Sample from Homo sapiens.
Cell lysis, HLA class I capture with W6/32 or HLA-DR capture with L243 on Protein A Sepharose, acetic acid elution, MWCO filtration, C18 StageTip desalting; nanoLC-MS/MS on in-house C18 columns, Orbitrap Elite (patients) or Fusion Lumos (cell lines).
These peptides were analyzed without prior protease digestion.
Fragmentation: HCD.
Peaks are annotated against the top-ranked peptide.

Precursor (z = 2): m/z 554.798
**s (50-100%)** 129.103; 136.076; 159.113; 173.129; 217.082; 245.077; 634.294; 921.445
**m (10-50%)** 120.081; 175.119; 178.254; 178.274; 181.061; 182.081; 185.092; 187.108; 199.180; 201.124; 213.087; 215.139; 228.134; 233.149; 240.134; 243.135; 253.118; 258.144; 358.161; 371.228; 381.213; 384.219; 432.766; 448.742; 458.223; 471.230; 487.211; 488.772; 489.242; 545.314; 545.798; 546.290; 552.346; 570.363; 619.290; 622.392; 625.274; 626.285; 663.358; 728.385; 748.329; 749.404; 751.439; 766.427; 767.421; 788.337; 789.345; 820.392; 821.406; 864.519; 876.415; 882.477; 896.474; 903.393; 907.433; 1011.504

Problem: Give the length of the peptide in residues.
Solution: Residues: 9.

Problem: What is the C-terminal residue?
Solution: Tyrosine, Y.

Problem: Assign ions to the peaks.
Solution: 182.081 -> y1; 253.118 -> y2; 381.213 -> y3; 622.392 -> y5; 751.439 -> y6; 864.519 -> y7; 432.766 -> y7++; 245.077 -> b2; 358.161 -> b3; 728.385 -> b6; 488.772 -> y8-NH3++; 217.082 -> a2; 545.798 -> prec-H2O++; 546.290 -> prec-NH3++; 371.228 -> internal-IEK; 136.076 -> immonium Y

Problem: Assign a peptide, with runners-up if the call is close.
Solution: DEIEKIKAY
Posterior probability: 0.99
Also possible: nothing close

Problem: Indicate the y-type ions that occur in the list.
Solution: y1, y2, y3, y5, y6 and y7.

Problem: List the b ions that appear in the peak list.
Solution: b2, b3 and b6.